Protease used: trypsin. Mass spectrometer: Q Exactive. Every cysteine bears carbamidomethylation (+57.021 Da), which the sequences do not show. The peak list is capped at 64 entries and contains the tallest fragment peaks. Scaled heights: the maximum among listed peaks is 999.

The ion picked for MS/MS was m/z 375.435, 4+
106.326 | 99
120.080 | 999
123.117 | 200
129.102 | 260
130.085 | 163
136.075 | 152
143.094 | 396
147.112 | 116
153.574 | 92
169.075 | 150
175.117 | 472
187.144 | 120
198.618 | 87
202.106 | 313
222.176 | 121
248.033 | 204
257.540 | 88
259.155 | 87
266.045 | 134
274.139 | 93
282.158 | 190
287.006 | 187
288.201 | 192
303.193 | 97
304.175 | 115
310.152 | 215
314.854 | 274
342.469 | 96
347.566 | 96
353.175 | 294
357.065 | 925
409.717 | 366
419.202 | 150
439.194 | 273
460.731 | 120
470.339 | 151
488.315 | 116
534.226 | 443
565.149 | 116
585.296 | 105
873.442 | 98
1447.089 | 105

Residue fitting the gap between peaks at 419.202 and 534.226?
The difference is 115.024, which corresponds to aspartate (D), residue mass 115.027.

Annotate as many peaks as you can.
175.117 -> y1, 353.175 -> y5²⁺, 409.717 -> y6²⁺, 304.175 -> b2, 419.202 -> b3, 534.226 -> b4, 120.080 -> immonium F

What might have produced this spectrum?
RFDDFLNEMRR
Conf.: 0.99

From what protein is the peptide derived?
Putative dCTP deaminase (NITMOv2_3786, A0A0K2GHR9), residues 199 to 209.

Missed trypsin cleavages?
Missed cleavage count: 2; located after R1 and R10.

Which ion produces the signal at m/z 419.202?
At m/z 419.202: b3, corresponding to the first 3 residues (RFD), charge 1+.

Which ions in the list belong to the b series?
b2, b3 and b4.